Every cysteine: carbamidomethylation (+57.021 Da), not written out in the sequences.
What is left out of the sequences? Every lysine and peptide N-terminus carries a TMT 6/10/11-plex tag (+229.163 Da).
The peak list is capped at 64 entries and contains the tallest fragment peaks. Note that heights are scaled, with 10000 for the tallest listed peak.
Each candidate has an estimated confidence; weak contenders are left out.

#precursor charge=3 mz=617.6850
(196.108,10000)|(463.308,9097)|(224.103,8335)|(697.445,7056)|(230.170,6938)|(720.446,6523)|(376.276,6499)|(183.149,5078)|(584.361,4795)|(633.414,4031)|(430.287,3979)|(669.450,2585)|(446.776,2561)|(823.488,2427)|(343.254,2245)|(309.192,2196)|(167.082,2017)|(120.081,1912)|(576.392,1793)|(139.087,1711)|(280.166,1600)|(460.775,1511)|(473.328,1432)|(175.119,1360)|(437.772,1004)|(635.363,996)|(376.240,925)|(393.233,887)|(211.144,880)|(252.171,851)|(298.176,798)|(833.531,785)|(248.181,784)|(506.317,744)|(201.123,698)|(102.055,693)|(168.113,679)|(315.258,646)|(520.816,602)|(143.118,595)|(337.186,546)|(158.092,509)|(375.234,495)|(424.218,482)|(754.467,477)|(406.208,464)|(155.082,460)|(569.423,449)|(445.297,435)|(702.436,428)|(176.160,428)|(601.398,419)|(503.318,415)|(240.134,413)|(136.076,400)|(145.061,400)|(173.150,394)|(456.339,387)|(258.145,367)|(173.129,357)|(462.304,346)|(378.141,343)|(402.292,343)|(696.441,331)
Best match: LSPGLGS[Phospho]PISGLSK
Probability: 99%
Formula: C74[13C]8H142N17[15N]2O26P
Monoisotopic mass: 1850.0320 Da
Share of listed intensity explained: 60%
Cleavages seen: 11 of 13
Protein: Protein odd-skipped-related 2 (OSR2, Q8N2R0)
Protein positions: 139-152
Taxon: Homo sapiens
Order not shown by the fragments: P3-G4, S7-P8
Matched peaks: 376.276: y1, 463.308: y2, 576.392: y3, 633.414: y4, 720.446: y5, 833.531: y6, 343.254: b1, 430.287: b2, 584.361: b4, 697.445: b5, 754.467: b6, 445.297: y2-H2O, 702.436: y5-H2O, 823.488: b7-H3PO4, 315.258: a1, 402.292: a2, 669.450: a5, 145.061: internal SG, 155.082: internal PG, 173.129: internal IS-CO, 183.149: internal PI-CO, 201.123: internal IS, 211.144: internal PI, 240.134: internal ISG-H2O, 258.145: internal ISG, 280.166: internal PIS-H2O, 298.176: internal PIS, 378.141: internal S[Phospho]PI, 230.170: whole tag

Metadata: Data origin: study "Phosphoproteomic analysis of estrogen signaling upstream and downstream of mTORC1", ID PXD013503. The sample is from Homo sapiens. Sample details: strain: MCF-7; material: cells; mixed conditions: estrogen; estrogen plus rapamycin. Measured on Q Exactive.